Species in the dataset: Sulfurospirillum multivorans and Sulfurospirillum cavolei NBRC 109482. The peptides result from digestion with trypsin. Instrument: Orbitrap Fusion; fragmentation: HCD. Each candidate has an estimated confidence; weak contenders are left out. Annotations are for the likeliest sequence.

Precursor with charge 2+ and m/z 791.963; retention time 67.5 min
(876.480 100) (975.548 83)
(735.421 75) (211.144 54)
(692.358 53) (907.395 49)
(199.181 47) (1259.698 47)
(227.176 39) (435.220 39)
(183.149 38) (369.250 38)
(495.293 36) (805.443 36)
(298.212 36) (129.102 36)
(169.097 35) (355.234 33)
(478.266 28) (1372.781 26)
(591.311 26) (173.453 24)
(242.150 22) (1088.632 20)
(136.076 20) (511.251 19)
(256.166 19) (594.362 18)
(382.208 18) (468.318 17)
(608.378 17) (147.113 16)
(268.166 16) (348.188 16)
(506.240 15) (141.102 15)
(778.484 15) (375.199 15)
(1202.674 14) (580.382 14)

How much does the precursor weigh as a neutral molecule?
1581.911 Da, where the mass equals 2 times (m/z − 1.00728).

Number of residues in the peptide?
17 amino acid residues.

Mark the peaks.
147.113 y1 +K
348.188 y4 +GSG
435.220 y5 +S
591.311 y7 +GV
692.358 y8 +T
805.443 y9 +I
876.480 y10 +A
975.548 y11 +V
1088.632 y12 +L
1202.674 y13 +N
1259.698 y14 +G
1372.781 y15 +L
735.421 y16++ +P
211.144 b2 +IP
495.293 b5 +LGN
608.378 b6 +L
778.484 b8 +VA
129.102 y1-H2O
478.266 b5-NH3
183.149 a2
580.382 a6
268.166 internal PLG
382.208 internal PLGN
594.362 internal PLGNLV

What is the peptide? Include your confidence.
IPLGNLVAITGVSGSGK 99%

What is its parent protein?
UvrABC system protein A (CFH80_03875, A0A2D3WD17, Sulfurospirillum cavolei), residues 535 to 551 (not unique: other genes encoding it, 1).

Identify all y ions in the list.
y1, y4, y5, y7, y8, y9, y10, y11, y12, y13, y14, y15 and y16.

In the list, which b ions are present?
b2, b5, b6 and b8.

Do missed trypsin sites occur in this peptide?
No.